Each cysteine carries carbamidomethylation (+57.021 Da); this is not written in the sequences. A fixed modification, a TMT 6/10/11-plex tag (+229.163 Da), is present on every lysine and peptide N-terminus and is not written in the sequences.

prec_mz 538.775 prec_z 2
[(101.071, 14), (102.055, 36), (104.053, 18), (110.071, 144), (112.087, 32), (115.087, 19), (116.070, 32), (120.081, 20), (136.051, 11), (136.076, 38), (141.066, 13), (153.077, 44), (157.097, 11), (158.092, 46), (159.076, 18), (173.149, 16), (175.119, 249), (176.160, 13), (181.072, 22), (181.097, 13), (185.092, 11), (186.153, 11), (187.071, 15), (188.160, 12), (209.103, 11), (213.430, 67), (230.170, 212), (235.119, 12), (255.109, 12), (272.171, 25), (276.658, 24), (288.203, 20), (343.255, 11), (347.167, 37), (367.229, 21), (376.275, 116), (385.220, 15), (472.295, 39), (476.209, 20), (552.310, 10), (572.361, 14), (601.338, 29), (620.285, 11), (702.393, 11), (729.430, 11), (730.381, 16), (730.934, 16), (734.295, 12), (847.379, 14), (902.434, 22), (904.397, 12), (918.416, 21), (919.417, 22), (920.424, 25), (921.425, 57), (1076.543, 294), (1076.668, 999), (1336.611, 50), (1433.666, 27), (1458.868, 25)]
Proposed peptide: LEEEGDR
Estimated confidence: 95%
Mods: only the fixed ones | Elemental formula: C41[13C]4H74N11[15N]O18 | Monoisotopic mass: 1075.5349 Da | Backbone bonds with an ion: 5 of 6 | Source protein: Cullin-4A (CUL4A, Q13619) | Location: 267-273 | Protein's organism: Homo sapiens | Precursor neutral mass: 1075.535 Da
Annotated peaks: 175.119 [y1], 347.167 [y3], 476.209 [y4], 734.295 [y6], 343.255 [b1], 472.295 [b2], 601.338 [b3], 730.381 [b4], 902.434 [b6], 158.092 [y1-NH3], 1076.543 [prec], 102.055 [Imm-E], 112.087 [Imm-R-NH3], 230.170 [tag ion]

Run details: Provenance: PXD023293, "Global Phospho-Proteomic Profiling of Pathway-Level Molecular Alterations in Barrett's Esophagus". The sample under study is from Homo sapiens. Sample details: material: esophageal biopsy; multiplexed: Barrett's esophagus, paired adjacent normal and non-Barrett's control biopsies. The digestion used trypsin. Measured on Q Exactive HF-X. The peak lists were processed by MaxQuant, which moves fragments of known charge to their 1+ m/z.